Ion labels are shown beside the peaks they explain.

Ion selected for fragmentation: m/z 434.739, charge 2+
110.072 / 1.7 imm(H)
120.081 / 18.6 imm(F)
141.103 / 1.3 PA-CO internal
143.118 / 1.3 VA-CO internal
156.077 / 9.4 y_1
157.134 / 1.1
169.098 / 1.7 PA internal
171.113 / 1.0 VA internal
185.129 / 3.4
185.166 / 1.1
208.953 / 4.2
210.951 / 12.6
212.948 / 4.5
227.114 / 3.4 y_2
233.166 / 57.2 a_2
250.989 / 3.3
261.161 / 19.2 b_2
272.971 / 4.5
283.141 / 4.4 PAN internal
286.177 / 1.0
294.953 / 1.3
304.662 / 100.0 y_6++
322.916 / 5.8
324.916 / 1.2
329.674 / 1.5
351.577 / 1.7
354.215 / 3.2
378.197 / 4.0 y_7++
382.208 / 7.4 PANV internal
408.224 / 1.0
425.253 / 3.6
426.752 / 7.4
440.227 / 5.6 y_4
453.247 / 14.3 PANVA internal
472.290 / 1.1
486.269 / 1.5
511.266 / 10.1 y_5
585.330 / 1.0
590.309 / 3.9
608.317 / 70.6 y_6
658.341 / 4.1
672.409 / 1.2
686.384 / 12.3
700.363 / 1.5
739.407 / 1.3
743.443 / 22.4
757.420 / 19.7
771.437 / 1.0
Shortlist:
* LFPANVAH (0.99)
PTMs: none
Formula: C41H61N11O10
Cleavages seen: 6 of 7
Taxon: Homo sapiens
Precursor neutral mass: 867.463 Da
Order taken from the database: N5-V6

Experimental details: Sample origin: Homo sapiens. Fragmentation mode: HCD.